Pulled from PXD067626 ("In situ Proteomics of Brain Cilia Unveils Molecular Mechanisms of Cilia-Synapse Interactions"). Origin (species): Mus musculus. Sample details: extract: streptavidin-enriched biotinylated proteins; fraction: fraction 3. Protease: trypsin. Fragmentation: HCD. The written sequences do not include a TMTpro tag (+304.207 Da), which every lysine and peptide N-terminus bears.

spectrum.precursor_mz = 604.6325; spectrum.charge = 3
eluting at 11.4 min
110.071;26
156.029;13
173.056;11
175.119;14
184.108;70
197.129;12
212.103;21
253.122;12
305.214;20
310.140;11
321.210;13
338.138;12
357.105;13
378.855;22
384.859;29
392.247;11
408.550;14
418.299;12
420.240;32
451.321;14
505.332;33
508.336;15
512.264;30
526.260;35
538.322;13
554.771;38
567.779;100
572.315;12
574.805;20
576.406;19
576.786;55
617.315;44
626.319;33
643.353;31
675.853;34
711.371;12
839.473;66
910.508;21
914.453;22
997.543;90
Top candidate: LHDEDHTVVASNNG (secure)
Mods: only the fixed ones; Molecular formula: C69[13C]7H119N21[15N]2O28; Theoretical neutral mass: 1810.8770 Da; Mass error: -0.8 ppm; Explained intensity: 36%; Bonds covered: 7 of 13; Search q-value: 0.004; Observed mass: 1810.876 Da; Cleavage: one end was not made by the enzyme
Fragment assignments: b1 at 418.299, b5 at 914.453, b6²⁺ at 526.260, b7²⁺ at 576.786, b8²⁺ at 626.319, b9²⁺ at 675.853, b10²⁺ at 711.371, y2-NH3 at 173.056, b7-H2O²⁺ at 567.779, b8-H2O²⁺ at 617.315, imm. H at 110.071, cleaved tag at 305.214